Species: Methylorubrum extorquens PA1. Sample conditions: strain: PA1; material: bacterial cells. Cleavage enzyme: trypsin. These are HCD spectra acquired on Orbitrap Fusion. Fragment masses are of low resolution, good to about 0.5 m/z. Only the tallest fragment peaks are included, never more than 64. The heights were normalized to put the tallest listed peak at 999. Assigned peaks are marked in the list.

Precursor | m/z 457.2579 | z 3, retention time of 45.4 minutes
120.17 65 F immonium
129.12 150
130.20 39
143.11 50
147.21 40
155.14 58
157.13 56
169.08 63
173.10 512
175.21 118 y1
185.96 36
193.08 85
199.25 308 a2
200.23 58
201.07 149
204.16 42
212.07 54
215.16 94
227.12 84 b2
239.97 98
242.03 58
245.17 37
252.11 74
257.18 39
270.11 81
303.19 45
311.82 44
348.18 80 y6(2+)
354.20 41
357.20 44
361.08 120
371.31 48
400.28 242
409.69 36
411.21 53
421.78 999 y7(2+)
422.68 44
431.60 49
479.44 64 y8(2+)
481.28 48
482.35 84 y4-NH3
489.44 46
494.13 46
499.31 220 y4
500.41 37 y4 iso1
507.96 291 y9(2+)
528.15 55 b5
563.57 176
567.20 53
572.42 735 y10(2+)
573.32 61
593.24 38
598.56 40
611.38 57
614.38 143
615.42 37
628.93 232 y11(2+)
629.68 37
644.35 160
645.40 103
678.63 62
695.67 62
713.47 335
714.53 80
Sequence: IIEGDFPVPARR
How sure: 0.99
Modifications: none
Calculated monoisotopic mass: 1368.7514 Da
Precursor error: +0.4 ppm
Explained intensity: 44%
Bond coverage: 8 of 11
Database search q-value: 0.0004
Protein match: SDR family NAD(P)-dependent oxidoreductase (KEC54_10655, A0AAX3WK37)
Position in protein: 1002-1013
Species: Methylorubrum extorquens
Neutral mass: 1368.752 Da
Order taken from the database: P7-V8, P9-R11